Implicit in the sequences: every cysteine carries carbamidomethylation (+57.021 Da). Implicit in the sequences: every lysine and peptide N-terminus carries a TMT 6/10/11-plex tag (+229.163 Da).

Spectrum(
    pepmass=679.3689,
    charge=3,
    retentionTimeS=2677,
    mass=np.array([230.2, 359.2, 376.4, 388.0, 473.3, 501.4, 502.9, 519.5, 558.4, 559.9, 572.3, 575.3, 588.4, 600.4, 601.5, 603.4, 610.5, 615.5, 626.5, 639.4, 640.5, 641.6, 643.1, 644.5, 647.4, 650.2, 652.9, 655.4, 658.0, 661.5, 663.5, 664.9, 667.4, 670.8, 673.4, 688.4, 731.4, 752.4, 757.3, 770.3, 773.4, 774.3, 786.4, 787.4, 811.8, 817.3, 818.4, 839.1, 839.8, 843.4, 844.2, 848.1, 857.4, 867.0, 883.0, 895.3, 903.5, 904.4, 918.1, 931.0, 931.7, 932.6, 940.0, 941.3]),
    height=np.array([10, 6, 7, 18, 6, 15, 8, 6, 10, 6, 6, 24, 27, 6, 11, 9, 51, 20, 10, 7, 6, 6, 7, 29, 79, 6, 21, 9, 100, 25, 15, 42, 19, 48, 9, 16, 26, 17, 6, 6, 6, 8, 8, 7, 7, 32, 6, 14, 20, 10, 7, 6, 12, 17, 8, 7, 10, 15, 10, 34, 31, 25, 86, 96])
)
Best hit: ESEIETNTELKER
ID confidence: confident, 99%
PTMs: only the fixed ones
Theoretical neutral mass: 2035.0839 Da
Error: +0.5 ppm
Intensity explained: 29%
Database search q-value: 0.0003
Neutral mass: 2035.085 Da
Residues whose order the peaks leave open: S2-E3, I4-E5
Annotated peaks: b1 = 359.2, y4 2+ = 388.0, y6 2+ = 502.9, b8-H2O 2+ = 558.4, y7 2+ = 559.9, b3 = 575.3, y8-H2O 2+ = 601.5, y8 2+ = 610.5, y3-NH3 = 644.5, y3 = 661.5, b4 or b10 2+ = 688.4, y10 2+ = 731.4, y4 = 774.3, b5 = 817.3, b5 M+1 = 818.4, y12 2+ = 839.8, b11 2+ = 867.0, y5 = 903.5, b12 2+ = 931.7

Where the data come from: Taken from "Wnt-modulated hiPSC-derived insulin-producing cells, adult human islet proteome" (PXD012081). The analysed material came from Homo sapiens. Sample conditions: run type: fraction series; material: hiPSC-derived pancreatic endocrine cells and adult pancreatic islets (mixed in TMT pool); extract: basic pH reversed-phase peptide fraction. Digestion: trypsin. For these measurements the instrument was Orbitrap Fusion and fragmentation was done by CID. Fragments were measured at unit resolution, so match them within 0.5 m/z.